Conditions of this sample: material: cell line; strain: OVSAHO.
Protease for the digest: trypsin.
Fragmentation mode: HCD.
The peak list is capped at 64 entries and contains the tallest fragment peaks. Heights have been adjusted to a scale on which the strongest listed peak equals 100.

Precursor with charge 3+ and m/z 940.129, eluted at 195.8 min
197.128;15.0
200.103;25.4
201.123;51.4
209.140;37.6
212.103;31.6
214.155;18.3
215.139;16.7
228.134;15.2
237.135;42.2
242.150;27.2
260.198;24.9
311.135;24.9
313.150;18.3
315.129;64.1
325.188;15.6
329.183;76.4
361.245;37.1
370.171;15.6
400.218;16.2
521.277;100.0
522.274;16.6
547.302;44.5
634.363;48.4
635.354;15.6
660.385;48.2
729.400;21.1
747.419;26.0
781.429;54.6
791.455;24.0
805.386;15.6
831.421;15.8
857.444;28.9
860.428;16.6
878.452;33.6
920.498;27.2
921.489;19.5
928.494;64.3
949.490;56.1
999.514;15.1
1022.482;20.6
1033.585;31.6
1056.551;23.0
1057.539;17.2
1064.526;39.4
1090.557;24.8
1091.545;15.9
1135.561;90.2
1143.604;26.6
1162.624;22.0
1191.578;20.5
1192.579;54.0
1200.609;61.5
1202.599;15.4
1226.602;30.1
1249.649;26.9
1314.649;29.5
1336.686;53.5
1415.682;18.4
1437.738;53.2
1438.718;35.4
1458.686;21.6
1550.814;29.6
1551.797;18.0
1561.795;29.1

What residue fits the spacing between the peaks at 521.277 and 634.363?
The gap comes to 113.086. The residue that fits is leucine or isoleucine (L/I), residue mass 113.084.

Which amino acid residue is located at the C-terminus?
K, that is, lysine.

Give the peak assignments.
- 260.198: y2 +IK
- 361.245: y3 +T
- 521.277: y4 +C[+57.0215]
- 634.363: y5 +I
- 781.429: y6 +F
- 928.494: y7 +F
- 1056.551: y8 +Q
- 1143.604: y9 +S
- 1200.609: y10 +G
- 1314.649: y11 +N
- 1415.682: y12 +T
- 237.135: b2 +HV
- 547.302: b6
- 660.385: b7 +L
- 747.419: b8 +S
- 878.452: b9 +M
- 949.490: b10 +A
- 1064.526: b11 +N[+0.9840]
- 1135.561: b12 +A
- 1192.579: b13 +G
- 805.386: y14-NH3^2+
- 729.400: b8-H2O
- 209.140: a2
- 197.128: internal TI-H2O
- 201.123: internal LS
- 212.103: internal PN
- 215.139: internal TI
- 313.150: internal PNT
- 315.129: internal AN[+0.9840]AG
- 370.171: internal GPNT

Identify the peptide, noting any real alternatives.
HVGPGVLSMAN[+0.9840]AGPNTNGSQFFIC[+57.0215]TIK, probability 99%

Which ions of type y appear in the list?
y2, y3, y4, y5, y6, y7, y8, y9, y10, y11 and y12.

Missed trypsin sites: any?
No, none.